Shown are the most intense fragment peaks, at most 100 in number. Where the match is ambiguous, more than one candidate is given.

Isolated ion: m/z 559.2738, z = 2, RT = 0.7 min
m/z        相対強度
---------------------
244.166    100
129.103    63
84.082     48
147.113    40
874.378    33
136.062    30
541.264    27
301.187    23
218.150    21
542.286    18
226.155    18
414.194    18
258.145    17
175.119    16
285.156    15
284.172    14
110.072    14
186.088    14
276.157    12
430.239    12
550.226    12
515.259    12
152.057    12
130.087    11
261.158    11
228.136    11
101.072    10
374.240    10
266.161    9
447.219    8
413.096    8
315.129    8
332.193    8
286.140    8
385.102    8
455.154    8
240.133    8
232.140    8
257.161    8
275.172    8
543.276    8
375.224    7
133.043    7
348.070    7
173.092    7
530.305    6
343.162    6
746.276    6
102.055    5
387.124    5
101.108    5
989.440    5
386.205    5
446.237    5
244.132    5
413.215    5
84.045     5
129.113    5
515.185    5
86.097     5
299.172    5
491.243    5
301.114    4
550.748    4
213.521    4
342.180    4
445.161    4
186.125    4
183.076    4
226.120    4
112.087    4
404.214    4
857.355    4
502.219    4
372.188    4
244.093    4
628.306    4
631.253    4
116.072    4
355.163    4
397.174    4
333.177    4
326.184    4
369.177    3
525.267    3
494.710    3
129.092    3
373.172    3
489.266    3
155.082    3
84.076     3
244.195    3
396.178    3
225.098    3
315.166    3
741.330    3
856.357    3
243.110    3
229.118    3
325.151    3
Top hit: KDEEKEDPK - high
PTMs: none; Elemental formula: C46H76N12O20; Theoretical neutral mass: 1116.5299 Da; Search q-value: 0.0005; Protein match: Nucleosome assembly protein 1-like 1 (NAP1L1, P55209); Taxon: Homo sapiens; Measured neutral mass: 1116.533 Da
What each peak is: 84.05 is immonium E-H2O, 84.08 is immonium K-NH3, 101.11 is a1, 102.06 is immonium E, 129.10 is y1-H2O, 130.09 is y1-NH3, 147.11 is y1, 226.12 is b2-H2O, 226.16 is y2-H2O, 244.13 is b2, 244.17 is y2, 355.16 is b3-H2O, 373.17 is b3, 502.22 is b4, 550.75 is parent-NH3++, 741.33 is b6-H2O, 856.36 is b7-H2O, 857.36 is b7-NH3, 874.38 is b7, 989.44 is y8

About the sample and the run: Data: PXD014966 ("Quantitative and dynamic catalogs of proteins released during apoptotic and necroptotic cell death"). Organism(s): Homo sapiens. The sample: time: 1 h; method: label-free. Proteins were cut into peptides with trypsin. Tandem mass spectra were obtained by HCD.